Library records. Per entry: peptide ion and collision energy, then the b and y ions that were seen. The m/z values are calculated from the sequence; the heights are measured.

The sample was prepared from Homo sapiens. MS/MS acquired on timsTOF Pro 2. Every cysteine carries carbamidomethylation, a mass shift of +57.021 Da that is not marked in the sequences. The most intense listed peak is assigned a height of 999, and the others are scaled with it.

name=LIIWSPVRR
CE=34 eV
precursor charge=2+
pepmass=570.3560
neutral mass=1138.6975
peak_mz	RA	Ion
227.1754	539	b2
340.2595	425	b3
526.3388	509	b4
527.3412	682	y4
614.3733	999	y5
800.4526	490	y6
913.5366	500	y7
965.5931	712	b8
1026.6207	420	y8

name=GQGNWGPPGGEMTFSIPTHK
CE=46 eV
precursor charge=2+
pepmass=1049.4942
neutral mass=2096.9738
peak_mz	RA	Ion
482.2722	654	y4
600.2525	505	b6
682.3882	208	y6
1401.6831	672	y13
1555.7573	999	y15

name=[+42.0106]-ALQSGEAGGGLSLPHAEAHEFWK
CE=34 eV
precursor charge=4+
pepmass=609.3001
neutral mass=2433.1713
peak_mz	RA	Ion
473.7245	336	y7^2+
609.3031	952	y4
628.2937	632	b6
813.3737	843	b9
817.3992	999	y6
868.4312	983	y16^2+

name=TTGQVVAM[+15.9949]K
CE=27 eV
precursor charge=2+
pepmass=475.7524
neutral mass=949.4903
peak_mz	RA	Ion
464.2537	991	y4
563.3221	709	y5
691.3807	612	y6
748.4022	999	y7
849.4499	612	y8

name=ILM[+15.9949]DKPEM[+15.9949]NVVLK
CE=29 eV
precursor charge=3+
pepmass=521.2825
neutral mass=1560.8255
peak_mz	RA	Ion
260.1969	352	y2
374.2108	273	b3
495.7354	496	b8^2+
537.3048	550	y9^2+
572.3766	342	y5
594.8183	443	y10^2+
602.2910	355	b10^2+
668.3360	920	y11^2+
724.8780	999	y12^2+
848.4546	273	y7
945.5074	239	y8

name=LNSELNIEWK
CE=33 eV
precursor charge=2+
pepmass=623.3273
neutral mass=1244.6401
peak_mz	RA	Ion
333.1921	818	y2
462.2347	221	y3
689.3617	921	y5
931.4883	999	y7
1018.5204	597	y8
1132.5634	78	y9

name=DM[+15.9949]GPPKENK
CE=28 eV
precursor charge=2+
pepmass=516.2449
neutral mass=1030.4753
peak_mz	RA	Ion
261.1557	628	y2
263.0696	787	b2
417.1439	787	b4
518.2933	873	y4
615.3461	635	y5
712.3988	999	y6
769.4203	867	y7
771.3342	721	b7
885.3771	576	b8

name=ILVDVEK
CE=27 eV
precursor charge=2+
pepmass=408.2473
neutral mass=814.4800
peak_mz	RA	Ion
276.1554	344	y2
375.2238	411	y3
490.2508	614	y4
540.3392	703	b5
589.3192	999	y5
702.4033	464	y6

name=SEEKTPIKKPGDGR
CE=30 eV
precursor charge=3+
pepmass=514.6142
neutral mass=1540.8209
peak_mz	RA	Ion
435.7614	547	y8^2+
501.2416	827	y5
521.3006	999	b9^2+
575.2672	603	b5
629.3365	364	y6
757.4315	160	y7

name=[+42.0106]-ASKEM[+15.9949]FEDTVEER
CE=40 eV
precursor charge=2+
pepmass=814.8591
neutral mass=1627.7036
peak_mz	RA	Ion
304.1616	612	y2
433.2041	593	y3
458.2245	737	b4
605.2599	580	b5
633.3203	649	y5
748.3472	999	y6
881.3710	300	b7
996.3979	456	b8
1024.4581	693	y8
1300.5361	512	y10

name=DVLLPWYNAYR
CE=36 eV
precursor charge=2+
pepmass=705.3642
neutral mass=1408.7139
peak_mz	RA	Ion
215.1026	999	b2
328.1867	651	b3
441.2708	426	b4
523.2623	503	y4
686.3256	448	y5
969.4577	833	y7
1082.5417	233	y8

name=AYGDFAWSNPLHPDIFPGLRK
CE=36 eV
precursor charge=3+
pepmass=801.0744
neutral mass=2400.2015
peak_mz	RA	Ion
292.1292	443	b3
407.1561	72	b4
521.8058	454	y9^2+
554.2245	395	b5
570.3722	290	y5
625.2617	311	b6
695.4037	247	y12^2+
752.4252	177	y13^2+
795.9412	274	y14^2+
811.3409	295	b7
830.5247	427	y7
888.9808	999	y15^2+
898.3730	30	b8
924.4994	403	y16^2+
998.0336	352	y17^2+
1012.4159	210	b9
1042.6044	247	y9
1055.5471	191	y18^2+
1084.0579	295	y19^2+
1292.7473	196	y11
1359.6117	199	b12

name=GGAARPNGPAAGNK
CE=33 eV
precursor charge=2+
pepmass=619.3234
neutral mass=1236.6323
peak_mz	RA	Ion
389.2143	889	y4
614.3256	700	y7
624.3212	871	b7
681.3427	999	b8
728.3686	627	y8
778.3954	743	b9
825.4213	554	y9
849.4326	579	b10
920.4697	487	b11
1052.5596	372	y11
1091.5341	274	b13

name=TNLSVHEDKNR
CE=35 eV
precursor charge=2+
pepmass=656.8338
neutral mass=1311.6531
peak_mz	RA	Ion
416.2140	623	b4
532.2838	999	y4
661.3264	183	y5
798.3853	396	y6
897.4537	396	y7
984.4857	376	y8